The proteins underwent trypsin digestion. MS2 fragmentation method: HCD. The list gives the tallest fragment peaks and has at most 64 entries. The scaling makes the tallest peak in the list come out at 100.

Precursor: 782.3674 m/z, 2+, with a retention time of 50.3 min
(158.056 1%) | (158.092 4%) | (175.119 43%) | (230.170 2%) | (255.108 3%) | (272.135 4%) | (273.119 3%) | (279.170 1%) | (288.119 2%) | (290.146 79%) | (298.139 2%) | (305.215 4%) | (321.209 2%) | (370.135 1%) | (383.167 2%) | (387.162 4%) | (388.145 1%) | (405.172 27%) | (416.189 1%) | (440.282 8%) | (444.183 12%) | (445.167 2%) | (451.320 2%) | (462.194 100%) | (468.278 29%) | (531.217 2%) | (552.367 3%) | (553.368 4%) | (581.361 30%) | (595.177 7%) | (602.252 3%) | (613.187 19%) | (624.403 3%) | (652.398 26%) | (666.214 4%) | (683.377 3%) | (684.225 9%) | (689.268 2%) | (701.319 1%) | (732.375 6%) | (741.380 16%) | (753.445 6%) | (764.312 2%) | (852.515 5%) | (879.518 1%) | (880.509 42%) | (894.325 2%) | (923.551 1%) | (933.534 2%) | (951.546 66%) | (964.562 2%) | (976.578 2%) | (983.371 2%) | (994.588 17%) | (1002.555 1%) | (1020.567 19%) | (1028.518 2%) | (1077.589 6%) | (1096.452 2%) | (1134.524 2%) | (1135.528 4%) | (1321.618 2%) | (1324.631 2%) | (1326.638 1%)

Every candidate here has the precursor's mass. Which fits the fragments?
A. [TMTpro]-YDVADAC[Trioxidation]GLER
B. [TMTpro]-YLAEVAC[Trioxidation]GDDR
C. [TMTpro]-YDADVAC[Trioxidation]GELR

It's B: [TMTpro]-YLAEVAC[Trioxidation]GDDR. b and y ions matched to peaks: 3 for A, 13 for B and 3 for C.

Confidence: 90%
What each peak is: y4 at 462.194, y2 at 290.146, b6 at 951.546, y1 at 175.119, b5 at 880.509, b2 at 581.361, b1 at 468.278, y3 at 405.172, b3 at 652.398, y5 at 613.187, y4-H2O at 444.183, y6 at 684.225, a1 at 440.282, y5-H2O at 595.177, a5 at 852.515, cleaved tag at 305.215, y2-H2O at 272.135, y3-H2O at 387.162, a2 at 553.368, y1-NH3 at 158.092, y6-H2O at 666.214, a3 at 624.403, y2-NH3 at 273.119, b6-H2O at 933.534, y9 at 983.371, y8-H2O at 894.325, y4-NH3 at 445.167, y10 at 1096.452, y3-NH3 at 388.145, a6 at 923.551